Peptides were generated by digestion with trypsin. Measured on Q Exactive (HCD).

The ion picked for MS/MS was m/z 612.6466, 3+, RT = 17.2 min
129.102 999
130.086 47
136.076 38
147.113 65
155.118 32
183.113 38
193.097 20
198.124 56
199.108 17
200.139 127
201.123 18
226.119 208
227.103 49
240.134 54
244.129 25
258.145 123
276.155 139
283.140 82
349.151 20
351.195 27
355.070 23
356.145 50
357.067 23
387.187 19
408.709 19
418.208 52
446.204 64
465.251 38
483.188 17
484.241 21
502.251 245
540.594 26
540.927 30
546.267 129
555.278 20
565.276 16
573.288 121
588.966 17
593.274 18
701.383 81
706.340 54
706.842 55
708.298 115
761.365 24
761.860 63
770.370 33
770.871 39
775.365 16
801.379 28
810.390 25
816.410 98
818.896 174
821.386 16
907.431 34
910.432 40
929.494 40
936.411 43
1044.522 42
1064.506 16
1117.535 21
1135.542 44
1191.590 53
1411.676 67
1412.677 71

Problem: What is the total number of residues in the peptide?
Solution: 16 amino acid residues.

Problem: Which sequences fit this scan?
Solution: AKPQGYFDIDKAPEEK
How sure: secure

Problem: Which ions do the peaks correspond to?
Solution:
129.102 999 y1-H2O+
130.086 47 y1-NH3+
136.076 38 immonium Y
147.113 65 y1+
155.118 32 ?
183.113 38 b2-NH3+
193.097 20 ?
198.124 56 int. PQ-CO
199.108 17 int. PE-CO
200.139 127 b2+
201.123 18 ?
226.119 208 int. PQ
227.103 49 int. PE
240.134 54 ?
244.129 25 int. DK
258.145 123 y2-H2O+
276.155 139 y2+
283.140 82 int. PQG
349.151 20 int. QGY
351.195 27 y6++
355.070 23 ?
356.145 50 int. PEE
357.067 23 ?
387.187 19 y3-H2O+
408.709 19 y7++
418.208 52 ?
446.204 64 int. PQGY
465.251 38 y8++
483.188 17 int. GYFD
484.241 21 y4-H2O+
502.251 245 y4+
540.594 26 ?
540.927 30 ?
546.267 129 y14+++
555.278 20 y5-H2O+
565.276 16 ?
573.288 121 y5+
588.966 17 y15+++
593.274 18 int. PQGYF
701.383 81 y6+
706.340 54 y12++
706.842 55 y12++ isotope
708.298 115 int. PQGYFD
761.365 24 y13-H2O++
761.860 63 y13-NH3++
770.370 33 y13++
770.871 39 y13++ isotope
775.365 16 ?
801.379 28 ?
810.390 25 y14-NH3++
816.410 98 y7+
818.896 174 y14++
821.386 16 ?
907.431 34 b8+
910.432 40 ?
929.494 40 y8+
936.411 43 ?
1044.522 42 y9+
1064.506 16 ?
1117.535 21 b10-H2O+
1135.542 44 b10+
1191.590 53 y10+
1411.676 67 y12+
1412.677 71 y12+ isotope